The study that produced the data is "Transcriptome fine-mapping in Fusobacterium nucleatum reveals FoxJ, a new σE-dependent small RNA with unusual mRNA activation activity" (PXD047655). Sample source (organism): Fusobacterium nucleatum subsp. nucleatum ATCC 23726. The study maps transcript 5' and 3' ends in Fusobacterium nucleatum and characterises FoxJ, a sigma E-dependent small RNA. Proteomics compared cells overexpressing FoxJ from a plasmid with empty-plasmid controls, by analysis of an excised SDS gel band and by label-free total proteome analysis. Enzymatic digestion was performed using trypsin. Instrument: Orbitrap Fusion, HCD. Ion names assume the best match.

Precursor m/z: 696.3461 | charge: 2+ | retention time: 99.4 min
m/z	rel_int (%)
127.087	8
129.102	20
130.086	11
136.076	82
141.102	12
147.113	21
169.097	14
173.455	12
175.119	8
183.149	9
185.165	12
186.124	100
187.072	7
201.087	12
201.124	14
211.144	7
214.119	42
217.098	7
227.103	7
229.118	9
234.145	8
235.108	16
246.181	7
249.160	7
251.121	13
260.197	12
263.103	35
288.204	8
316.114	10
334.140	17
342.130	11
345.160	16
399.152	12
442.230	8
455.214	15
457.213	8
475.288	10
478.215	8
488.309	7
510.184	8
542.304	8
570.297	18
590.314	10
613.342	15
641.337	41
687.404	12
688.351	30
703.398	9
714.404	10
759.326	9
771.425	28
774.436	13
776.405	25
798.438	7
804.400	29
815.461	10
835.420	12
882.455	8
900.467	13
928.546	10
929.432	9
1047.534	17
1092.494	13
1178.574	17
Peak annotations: 147.113 (y1+); 260.197 (y2+); 488.309 (y4+); 714.404 (y6+); 771.425 (y7+); 900.467 (y8+); 1047.534 (y9+); 1178.574 (y10+); 214.119 (b2+); 345.160 (b3+); 129.102 (y1-H2O+); 130.086 (y1-NH3+); 882.455 (y8-H2O+); 186.124 (a2+); 334.140 (internal FEG); 342.130 (internal PED); 399.152 (internal GPED); 455.214 (internal PEDL)
Leading candidate: NVMFEGPEDLLK
ID confidence: high
Lower-ranked matches: none
Mods: none; Chemical formula: C62H98N14O20S; Error: -1.9 ppm; Matched intensity: 37%; Backbone bonds with an ion: 8 of 11; Residues the ladder does not order: N1-V2, P7-E8, D9-L10